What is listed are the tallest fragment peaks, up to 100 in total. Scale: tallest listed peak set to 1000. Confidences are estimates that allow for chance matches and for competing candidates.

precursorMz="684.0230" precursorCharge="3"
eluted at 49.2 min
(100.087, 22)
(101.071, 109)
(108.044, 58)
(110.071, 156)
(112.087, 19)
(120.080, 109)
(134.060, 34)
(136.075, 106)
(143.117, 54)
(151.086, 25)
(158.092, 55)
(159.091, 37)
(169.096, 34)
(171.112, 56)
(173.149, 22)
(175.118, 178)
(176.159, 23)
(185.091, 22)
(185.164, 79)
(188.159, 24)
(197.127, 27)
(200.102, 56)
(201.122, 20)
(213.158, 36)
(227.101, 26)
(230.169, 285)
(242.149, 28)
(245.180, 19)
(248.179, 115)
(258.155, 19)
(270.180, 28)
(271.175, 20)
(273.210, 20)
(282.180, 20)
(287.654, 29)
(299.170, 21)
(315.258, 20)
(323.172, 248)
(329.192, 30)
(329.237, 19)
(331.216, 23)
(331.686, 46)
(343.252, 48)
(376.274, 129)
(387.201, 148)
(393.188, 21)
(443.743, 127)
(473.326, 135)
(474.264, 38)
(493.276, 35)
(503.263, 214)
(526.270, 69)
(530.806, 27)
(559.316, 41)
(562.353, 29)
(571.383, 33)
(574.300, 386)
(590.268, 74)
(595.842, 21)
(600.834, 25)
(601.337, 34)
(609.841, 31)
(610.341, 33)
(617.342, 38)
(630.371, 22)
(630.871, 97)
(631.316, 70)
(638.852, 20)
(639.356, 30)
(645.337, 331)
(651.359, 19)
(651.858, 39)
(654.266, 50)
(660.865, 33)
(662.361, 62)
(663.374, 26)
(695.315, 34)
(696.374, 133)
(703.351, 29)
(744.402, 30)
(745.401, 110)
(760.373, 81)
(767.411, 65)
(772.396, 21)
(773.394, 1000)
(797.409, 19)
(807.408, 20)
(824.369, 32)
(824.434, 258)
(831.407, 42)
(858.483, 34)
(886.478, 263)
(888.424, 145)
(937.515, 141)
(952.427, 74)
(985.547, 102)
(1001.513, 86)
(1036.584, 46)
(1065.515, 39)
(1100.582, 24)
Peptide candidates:
1) [TMT6plex]-TGDAAQIVIGAGINM[Oxidation]AM[Oxidation]R, 99%
Monoisotopic mass: 2049.0550 Da; Intensity explained: 51%; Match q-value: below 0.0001; Protein: Bifunctional ligase/repressor BirA (birA, P06709); Location: 195-212; Order not shown by the fragments: G2-D3, G10-A11, G12-I13, N14-M15, A16-M17
Fragment assignments: 175.118 = y1 | 393.188 = y3 | 654.266 = y5 | 824.369 = y7 | 952.427 = y9 | 1065.515 = y10 | 331.216 = b1 | 503.263 = b3 | 574.300 = b4 | 645.337 = b5 | 773.394 = b6 | 886.478 = b7 | 985.547 = b8 | 158.092 = y1-NH3 | 258.155 = y2-CH4SO | 329.192 = y3-CH4SO | 590.268 = y5-CH4SO | 703.351 = y6-CH4SO | 760.373 = y7-CH4SO | 831.407 = y8-CH4SO | 888.424 = y9-CH4SO | 1001.513 = y10-CH4SO | 1100.582 = y11-CH4SO | 617.342 = a5 | 745.401 = a6 | 858.483 = a7 | 242.149 = int IGA | 270.180 = int VIG | 299.170 = int IGAG | 101.071 = Imm-Q | 112.087 = Imm-R-NH3 | 230.169 = tag ion

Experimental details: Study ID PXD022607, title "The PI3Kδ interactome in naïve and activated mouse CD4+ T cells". Sample origin: Mus musculus. Recorded for this sample: material: CD4+ T cell blasts; extract: streptavidin affinity purification; mixed: p110δ-AviTag vs control pull-down, unstimulated vs TCR-stimulated. The protein sample was treated with trypsin for digestion. MS2 spectra: HCD, acquired on Q Exactive Plus.